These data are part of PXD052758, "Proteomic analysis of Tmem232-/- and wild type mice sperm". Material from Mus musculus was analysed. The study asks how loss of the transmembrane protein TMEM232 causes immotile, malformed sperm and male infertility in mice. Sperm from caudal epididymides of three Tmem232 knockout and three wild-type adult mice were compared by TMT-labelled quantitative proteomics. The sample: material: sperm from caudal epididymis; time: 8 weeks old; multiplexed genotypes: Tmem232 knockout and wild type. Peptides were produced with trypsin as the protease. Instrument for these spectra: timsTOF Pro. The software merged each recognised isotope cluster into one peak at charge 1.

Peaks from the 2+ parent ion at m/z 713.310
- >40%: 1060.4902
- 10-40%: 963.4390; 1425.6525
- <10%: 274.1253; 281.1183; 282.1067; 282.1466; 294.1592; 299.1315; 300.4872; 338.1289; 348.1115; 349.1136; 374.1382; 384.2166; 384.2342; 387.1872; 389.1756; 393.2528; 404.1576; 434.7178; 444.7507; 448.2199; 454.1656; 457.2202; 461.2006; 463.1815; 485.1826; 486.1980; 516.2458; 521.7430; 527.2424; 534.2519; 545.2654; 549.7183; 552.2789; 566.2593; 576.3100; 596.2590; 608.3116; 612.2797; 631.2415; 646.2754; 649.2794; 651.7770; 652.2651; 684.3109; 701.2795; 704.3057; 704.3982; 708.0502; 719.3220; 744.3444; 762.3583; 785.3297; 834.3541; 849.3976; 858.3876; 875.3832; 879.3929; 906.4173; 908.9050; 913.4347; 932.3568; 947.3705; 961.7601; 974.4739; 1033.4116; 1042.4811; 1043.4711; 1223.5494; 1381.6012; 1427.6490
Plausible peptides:
1) DSYPGGSIDSGNKE, 99%
PTMs: none | Monoisotopic mass: 1424.6056 Da | Explained intensity: 57% | Bond coverage: 8 of 13 | From protein: Disintegrin and metalloproteinase domain-containing protein 2 (Adam2, Q60718) | Organism: Mus musculus | Specificity: one end was not made by the enzyme
Explained peaks: 463.1815 (b4), 516.2458 (y5-H2O), 521.7430 (y11-H2O(2+)), 527.2424 (internal PGGSID), 534.2519 (y5), 612.2797 (y12(2+)), 649.2794 (y6), 704.3057 (parent-H2O(2+)), 762.3583 (y7), 849.3976 (y8), 906.4173 (y9), 963.4390 (y10), 1042.4811 (y11-H2O), 1043.4711 (y11-NH3), 1060.4902 (y11), 1223.5494 (y12)